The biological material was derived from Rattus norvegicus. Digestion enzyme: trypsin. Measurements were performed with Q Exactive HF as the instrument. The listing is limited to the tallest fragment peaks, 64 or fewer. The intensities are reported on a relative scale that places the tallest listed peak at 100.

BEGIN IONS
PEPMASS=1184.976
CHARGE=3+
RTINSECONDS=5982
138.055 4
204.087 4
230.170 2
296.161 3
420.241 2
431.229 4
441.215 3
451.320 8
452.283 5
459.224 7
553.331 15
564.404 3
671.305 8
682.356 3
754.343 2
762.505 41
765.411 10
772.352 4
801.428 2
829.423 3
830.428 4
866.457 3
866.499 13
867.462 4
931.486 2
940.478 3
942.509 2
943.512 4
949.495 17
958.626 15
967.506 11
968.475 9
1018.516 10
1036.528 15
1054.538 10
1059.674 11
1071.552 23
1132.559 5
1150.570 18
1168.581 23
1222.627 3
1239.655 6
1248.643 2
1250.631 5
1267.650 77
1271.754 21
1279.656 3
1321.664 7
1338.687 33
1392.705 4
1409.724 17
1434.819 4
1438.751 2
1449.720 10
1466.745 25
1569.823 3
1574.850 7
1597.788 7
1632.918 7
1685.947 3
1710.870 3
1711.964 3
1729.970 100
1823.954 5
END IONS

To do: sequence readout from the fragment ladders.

Precursor m/z 1184.976 at 3+ works out to 3551.906 Da neutral mass.

y-ion series, C-terminus onward, starting at 19.018 (water plus a proton):
y1 451.320: +432.302 = K(+304.21)
y2 564.404: +113.084 = L/I
y4 762.505: +198.101 = a mass that would fit P + T
y6 958.626: +196.121 = a mass that would fit P + V
y7 1059.674: +101.048 = T
y9 1271.754: +212.080 = a mass that would fit D + P
y10 1434.819: +163.065 = Y
y12 1632.918: +198.099 = a mass that would fit P + T
y13 1729.970: +97.052 = P
End of the y ladder to MH+: 1822.94 = residues not identified by this step

The b series is read from the N-terminus and starts from a proton (1.007):
b1 452.283: +451.276 = F with the terminal +304.21
b2 553.331: +101.048 = T
b4 765.411: +212.080 = a mass that would fit D + P
b5 866.457: +101.046 = T
b6 967.506: +101.049 = T
b7 1054.538: +87.032 = S
b8 1168.581: +114.043 = N
b9 1267.650: +99.069 = V
b10 1338.687: +71.037 = A
b11 1409.724: +71.037 = A
b12 1466.745: +57.021 = G
b13 1597.788: +131.043 = M
b14 1710.870: +113.082 = L/I
b15 1823.954: +113.084 = L/I

These singly charged ions give only part of the sequence: (+304.21)-FT{212.080}TTSNVAAGMLLP{198.099}Y{212.080}T{196.121}{198.101}LK(+304.21). Mass does not tell L from I, so L stands for either.

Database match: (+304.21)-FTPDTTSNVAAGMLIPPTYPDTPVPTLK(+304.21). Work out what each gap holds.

212.080 = PD (calculated 212.080)
198.099 = PT (calculated 198.100)
212.080 = PD (calculated 212.080)
196.121 = PV (calculated 196.121)
198.101 = PT (calculated 198.100)
Its calculated mass is 3551.908 Da, and the precursor gives 3551.906.

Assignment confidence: 99%
Interpreted peaks:
m/z 296.16: internal PPT
m/z 451.32: y1
m/z 452.28: b1
m/z 459.22: internal PPTY
m/z 553.33: b2
m/z 564.40: y2
m/z 671.31: internal PPTYPD
m/z 762.51: y4
m/z 765.41: b4
m/z 866.46: b5
m/z 949.50: b6-18
m/z 958.63: y6
m/z 967.51: b6
m/z 1036.53: b7-18
m/z 1054.54: b7
m/z 1059.67: y7
m/z 1150.57: b8-18
m/z 1168.58: b8
m/z 1239.66: a9
m/z 1250.63: b9-17
m/z 1267.65: b9
m/z 1271.75: y9
m/z 1321.66: b10-17
m/z 1338.69: b10
m/z 1392.71: b11-17
m/z 1409.72: b11
m/z 1434.82: y10
m/z 1438.75: a12
m/z 1449.72: b12-17
m/z 1466.75: b12
m/z 1597.79: b13
m/z 1632.92: y12
m/z 1710.87: b14
m/z 1711.96: y13-18
m/z 1729.97: y13
m/z 1823.95: b15